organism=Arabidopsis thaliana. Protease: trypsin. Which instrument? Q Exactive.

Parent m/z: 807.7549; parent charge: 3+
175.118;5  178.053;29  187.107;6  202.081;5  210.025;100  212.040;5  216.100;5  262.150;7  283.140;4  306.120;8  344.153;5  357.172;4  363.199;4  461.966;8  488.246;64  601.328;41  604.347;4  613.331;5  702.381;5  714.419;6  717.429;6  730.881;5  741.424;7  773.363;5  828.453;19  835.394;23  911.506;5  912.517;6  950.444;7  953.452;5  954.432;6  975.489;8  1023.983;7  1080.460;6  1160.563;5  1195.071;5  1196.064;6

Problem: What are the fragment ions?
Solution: 175.12 [y1], 262.15 [y2], 488.25 [y4], 601.33 [y5], 714.42 [y6], 828.45 [y7], 975.49 [y8], 1160.56 [y10], 604.35 [b5], 717.43 [b6]

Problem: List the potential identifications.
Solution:
1. LKQAYLSQDLTNAM[Oxidation]NILPESR 0.99